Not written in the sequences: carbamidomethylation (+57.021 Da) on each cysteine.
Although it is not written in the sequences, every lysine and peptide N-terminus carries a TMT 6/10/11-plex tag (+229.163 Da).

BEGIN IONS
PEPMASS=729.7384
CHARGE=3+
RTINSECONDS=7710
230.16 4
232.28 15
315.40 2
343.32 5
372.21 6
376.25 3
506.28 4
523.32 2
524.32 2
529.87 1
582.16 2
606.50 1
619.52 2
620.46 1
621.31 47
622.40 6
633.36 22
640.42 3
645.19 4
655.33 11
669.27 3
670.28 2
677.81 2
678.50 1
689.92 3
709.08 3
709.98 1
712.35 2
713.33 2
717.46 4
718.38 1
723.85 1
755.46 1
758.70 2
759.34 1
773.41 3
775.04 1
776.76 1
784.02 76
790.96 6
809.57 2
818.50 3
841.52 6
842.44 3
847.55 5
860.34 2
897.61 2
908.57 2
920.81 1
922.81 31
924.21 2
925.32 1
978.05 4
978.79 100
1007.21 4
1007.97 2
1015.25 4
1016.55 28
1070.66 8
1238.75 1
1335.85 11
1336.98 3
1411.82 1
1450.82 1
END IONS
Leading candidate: IYN[Deamidated]GMVKPAFIFDGR
Conf.: confident
Theoretical neutral mass: 2186.1964 Da; Matched intensity: 69%; Cleavages seen: 11 of 14; Protein: UDP-glucose 6-dehydrogenase (PAPYR_48, A0ABQ8UUQ9); Residues: 824-838; Taxon: Paratrimastix pyriformis; Order taken from the database: G4-M5, P8-A9, F12-D13
Identified fragments: 978.79: b13++; 784.02: y12++; 621.31: b3+; 922.81: y14++ or y8+; 633.36: b7++; 232.28: y2+; 841.52: y13++; 622.40: b3+ iso1; 790.96: b10++; 343.32: b1+; 847.55: b11++; 717.46: b9++; 506.28: b2+; 1007.21: b14++; 689.92: y10++; 640.42: y9++

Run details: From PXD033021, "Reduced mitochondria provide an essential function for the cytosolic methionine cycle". The specimen is from Paratrimastix pyriformis. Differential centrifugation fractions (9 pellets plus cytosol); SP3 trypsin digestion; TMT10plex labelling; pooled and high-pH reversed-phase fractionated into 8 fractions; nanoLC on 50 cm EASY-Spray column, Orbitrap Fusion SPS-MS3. Sample conditions: material: cells; tmt channels: differential centrifugation subcellular fractions (LOPIT). enzyme=trypsin. Fragmentation was carried out by CID, with Orbitrap Fusion as the instrument. Fragments were measured at unit resolution, so match them within 0.5 m/z.